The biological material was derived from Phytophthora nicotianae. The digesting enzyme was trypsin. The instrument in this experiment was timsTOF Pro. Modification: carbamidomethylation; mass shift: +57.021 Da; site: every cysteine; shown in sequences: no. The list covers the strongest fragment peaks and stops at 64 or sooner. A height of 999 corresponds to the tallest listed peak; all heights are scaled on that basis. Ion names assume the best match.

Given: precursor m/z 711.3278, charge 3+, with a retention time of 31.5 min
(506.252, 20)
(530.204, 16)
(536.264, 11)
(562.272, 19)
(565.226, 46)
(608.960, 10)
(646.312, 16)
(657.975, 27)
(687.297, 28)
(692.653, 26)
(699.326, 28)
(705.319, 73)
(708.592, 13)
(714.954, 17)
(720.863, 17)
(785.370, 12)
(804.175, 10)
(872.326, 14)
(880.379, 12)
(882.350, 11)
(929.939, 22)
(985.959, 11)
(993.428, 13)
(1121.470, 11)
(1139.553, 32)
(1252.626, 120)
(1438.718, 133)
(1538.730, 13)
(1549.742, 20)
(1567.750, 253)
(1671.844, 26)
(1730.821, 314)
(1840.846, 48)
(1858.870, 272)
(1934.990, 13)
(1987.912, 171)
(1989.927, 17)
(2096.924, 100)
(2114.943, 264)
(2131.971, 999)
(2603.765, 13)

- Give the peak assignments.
  506.252 is y8++ | 565.226 is b5 | 646.312 is y5 | 687.297 is b11++ | 705.319 is prec-H2O+++ | 929.939 is y14++ | 985.959 is y15-NH3++ | 993.428 is b8 | 1121.470 is b9 | 1139.553 is y9 | 1252.626 is y10 | 1438.718 is y11 | 1549.742 is y12-H2O | 1567.750 is y12 | 1730.821 is y13 | 1840.846 is y14-H2O | 1858.870 is y14 | 1987.912 is y15 | 2131.971 is prec

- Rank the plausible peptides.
    GSEQYEWLQHDLEQVDR	99%